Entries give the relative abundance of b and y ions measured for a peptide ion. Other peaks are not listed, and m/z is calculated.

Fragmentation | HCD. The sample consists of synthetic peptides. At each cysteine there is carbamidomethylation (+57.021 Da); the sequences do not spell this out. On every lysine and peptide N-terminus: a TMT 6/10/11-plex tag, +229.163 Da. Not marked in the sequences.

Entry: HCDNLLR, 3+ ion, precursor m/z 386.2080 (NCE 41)
175.119 : 1.00 y1; 184.118 : 0.52 b1(2+); 264.134 : 0.08 b2(2+); 288.203 : 0.55 y2; 321.647 : 0.20 b3(2+); 367.229 : 0.97 b1
401.287 : 0.22 y3; 515.330 : 0.16 y4; 527.260 : 0.03 b2; 630.357 : 0.08 y5; 642.287 : 0.09 b3; 756.330 : 0.03 b4

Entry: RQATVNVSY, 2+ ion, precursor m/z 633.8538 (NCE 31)
182.081 : 0.10 y1; 269.113 : 0.18 y2; 343.711 : 0.03 b4(2+); 368.182 : 0.01 y3; 386.271 : 0.02 b1; 393.245 : 0.06 b5(2+)
450.267 : 1.00 b6(2+); 499.801 : 0.44 b7(2+); 543.317 : 0.42 b8(2+); 585.367 : 0.01 b3; 686.415 : 0.02 b4; 785.483 : 0.04 b5
899.526 : 0.15 b6; 998.594 : 0.05 b7; 1085.626 : 0.02 b8

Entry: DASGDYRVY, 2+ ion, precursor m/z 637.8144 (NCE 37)
345.197 : 0.19 b1; 416.234 : 0.06 b2; 437.251 : 0.03 y3; 503.266 : 0.05 b3; 560.288 : 0.05 b4; 600.314 : 0.55 y4
675.315 : 1.00 b5; 715.341 : 0.02 y5; 772.362 : 0.03 y6; 838.378 : 0.48 b6; 859.394 : 0.07 y7; 930.432 : 0.35 y8

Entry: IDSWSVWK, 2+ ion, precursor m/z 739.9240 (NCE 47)
343.254 : 0.31 b1; 376.276 : 0.48 y1; 458.281 : 1.00 b2; 545.313 : 0.46 b3; 562.355 : 0.42 y2; 661.423 : 0.09 y3
731.393 : 0.18 b4; 748.456 : 0.08 y4; 818.425 : 0.29 b5; 917.493 : 0.04 b6; 934.535 : 0.02 y5; 1021.567 : 0.02 y6
1136.594 : 0.01 y7

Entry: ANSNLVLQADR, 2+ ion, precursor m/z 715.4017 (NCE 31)
175.119 : 1.00 y1; 290.146 : 0.03 y2; 301.207 : 0.28 b1; 361.183 : 0.06 y3; 415.250 : 0.16 b2; 489.242 : 0.08 y4
502.282 : 0.04 b3; 602.326 : 0.11 y5; 616.325 : 0.20 b4; 701.394 : 0.22 y6; 729.409 : 0.44 b5; 814.478 : 0.09 y7
828.478 : 0.67 b6; 928.521 : 0.04 y8; 941.562 : 0.34 b7; 1015.553 : 0.14 y9; 1069.620 : 0.17 b8; 1129.596 : 0.36 y10
1140.657 : 0.11 b9; 1255.684 : 0.79 b10

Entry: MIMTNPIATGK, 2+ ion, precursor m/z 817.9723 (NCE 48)
361.211 : 1.00 b1; 376.276 : 0.11 y1; 433.297 : 0.17 y2; 474.295 : 0.50 b2; 534.345 : 0.13 y3; 605.335 : 0.22 b3
706.383 : 0.11 b4; 718.466 : 0.03 y5; 815.519 : 0.07 y6; 820.426 : 0.12 b5; 917.479 : 0.02 b6

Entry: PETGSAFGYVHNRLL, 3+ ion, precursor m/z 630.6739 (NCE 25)
132.102 : 0.05 y1; 326.698 : 0.46 y5(2+); 376.232 : 0.25 y6(2+); 401.287 : 0.07 y3; 456.266 : 0.06 b2; 457.764 : 0.18 y7(2+)
486.275 : 0.28 y8(2+); 515.330 : 0.42 y4; 559.809 : 0.27 y9(2+); 595.327 : 0.08 y10(2+); 614.335 : 0.06 b4; 652.389 : 1.00 y5
688.346 : 0.16 b11(2+); 701.367 : 0.19 b5; 745.367 : 0.05 b12(2+); 751.457 : 0.34 y6; 772.404 : 0.69 b6; 914.521 : 0.11 y7
919.472 : 0.13 b7; 971.542 : 0.28 y8; 976.494 : 0.45 b8; 1118.611 : 0.07 y9; 1139.557 : 0.20 b9; 1238.625 : 0.13 b10